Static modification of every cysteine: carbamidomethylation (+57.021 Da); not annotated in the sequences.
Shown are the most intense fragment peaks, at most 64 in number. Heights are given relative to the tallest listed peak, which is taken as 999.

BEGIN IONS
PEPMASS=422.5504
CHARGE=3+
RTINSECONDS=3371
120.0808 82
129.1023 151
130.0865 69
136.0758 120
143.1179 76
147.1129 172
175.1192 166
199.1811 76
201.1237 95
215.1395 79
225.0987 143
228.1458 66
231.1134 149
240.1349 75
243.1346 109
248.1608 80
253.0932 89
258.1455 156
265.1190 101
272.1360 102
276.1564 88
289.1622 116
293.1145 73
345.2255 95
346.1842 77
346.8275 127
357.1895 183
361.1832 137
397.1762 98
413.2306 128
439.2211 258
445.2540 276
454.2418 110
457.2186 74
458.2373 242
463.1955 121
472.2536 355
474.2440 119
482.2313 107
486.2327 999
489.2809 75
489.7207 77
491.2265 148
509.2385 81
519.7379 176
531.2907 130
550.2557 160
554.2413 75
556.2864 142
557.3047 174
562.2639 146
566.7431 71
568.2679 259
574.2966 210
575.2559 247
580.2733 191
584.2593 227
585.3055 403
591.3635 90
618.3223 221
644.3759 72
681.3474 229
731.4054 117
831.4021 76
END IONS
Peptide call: RAEEVLEYEK
Estimated confidence: 99%
Mods: none
Elemental formula: C55H88N14O20
Monoisotopic mass: 1264.6299 Da
Error: -0.4 ppm
Cleavages seen: 8 of 9
Protein match: peptidylprolyl isomerase (fkb-6, O45418)
Position in protein: 279-288
Protein's organism: Caenorhabditis elegans
Residues whose order the peaks leave open: R1-A2
Fragment ions: y1-H2O = 129.1023, y1-NH3 = 130.0865, imm(Y) = 136.0758, y1 = 147.1129, b2 = 228.1458, y2-H2O = 258.1455, y2 = 276.1564, b3 = 357.1895, y3 = 439.2211, a4 = 458.2373, b4 = 486.2327, y4-H2O = 550.2557, a5 = 557.3047, y4 = 568.2679, b5 = 585.3055, y5 = 681.3474

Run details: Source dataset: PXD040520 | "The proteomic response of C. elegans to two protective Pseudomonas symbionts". Sample origin: Caenorhabditis elegans. Sample conditions: material: whole body; genotype: wild type; treatment: Pseudomonas lurida MYb11; time: 12 h post L4 (young adult); medium: peptone-free medium plates. Cleavage enzyme: trypsin. Which instrument and fragmentation? Orbitrap Fusion Lumos and HCD.